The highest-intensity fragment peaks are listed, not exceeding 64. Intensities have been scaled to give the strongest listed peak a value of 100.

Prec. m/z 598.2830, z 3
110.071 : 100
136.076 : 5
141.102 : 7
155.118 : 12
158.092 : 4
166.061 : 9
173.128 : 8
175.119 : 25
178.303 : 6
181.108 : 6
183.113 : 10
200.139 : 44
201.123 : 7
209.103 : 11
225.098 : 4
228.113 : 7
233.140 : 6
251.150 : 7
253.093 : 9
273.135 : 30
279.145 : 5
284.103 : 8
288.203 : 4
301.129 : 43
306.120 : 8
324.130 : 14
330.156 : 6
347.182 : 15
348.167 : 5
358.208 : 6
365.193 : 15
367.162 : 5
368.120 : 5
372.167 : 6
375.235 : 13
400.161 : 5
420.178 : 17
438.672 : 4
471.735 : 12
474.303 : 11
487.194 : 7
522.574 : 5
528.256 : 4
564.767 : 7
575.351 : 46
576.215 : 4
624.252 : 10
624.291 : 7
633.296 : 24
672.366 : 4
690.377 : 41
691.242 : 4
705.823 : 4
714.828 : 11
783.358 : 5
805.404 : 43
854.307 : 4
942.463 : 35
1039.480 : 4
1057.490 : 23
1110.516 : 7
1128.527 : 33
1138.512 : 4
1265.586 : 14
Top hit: NIHYHADHDDTVSIR
Match confidence: 99%
Molecular formula: C76H113N25O26
Calculated monoisotopic mass: 1791.8289 Da
Share of listed intensity explained: 85%
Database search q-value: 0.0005
Explained peaks: 175.119 = y1; 288.203 = y2; 375.235 = y3; 474.303 = y4; 575.351 = y5; 690.377 = y6; 805.404 = y7; 942.463 = y8; 471.735 = y8^2; 1057.490 = y9; 1128.527 = y10; 564.767 = y10^2; 1265.586 = y11; 633.296 = y11^2; 714.828 = y12^2; 783.358 = y13^2; 522.574 = y13^3; 365.193 = b3; 528.256 = b4; 158.092 = y1-NH3; 358.208 = y3-NH3; 672.366 = y6-H2O; 1039.480 = y9-H2O; 1110.516 = y10-H2O; 624.291 = y11-H2O^2; 705.823 = y12-H2O^2; 347.182 = b3-H2O; 348.167 = b3-NH3; 200.139 = a2; 173.128 = int. TV-CO; 181.108 = int. HA-CO; 183.113 = int. TV-H2O; 201.123 = int. TV; 209.103 = int. HA; 225.098 = int. DH-CO; 251.150 = int. IH; 253.093 = int. DH; 273.135 = int. HY-CO; 301.129 = int. HY; 324.130 = int. HAD; 368.120 = int. DHD; 372.167 = int. YHA; 487.194 = int. YHAD; 110.071 = Imm-H; 136.076 = Imm-Y

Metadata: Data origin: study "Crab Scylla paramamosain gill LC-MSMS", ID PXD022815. Sample organism: Scylla paramamosain. The protein sample was treated with trypsin for digestion. The spectra come from Orbitrap Fusion Lumos, and fragmentation was by HCD.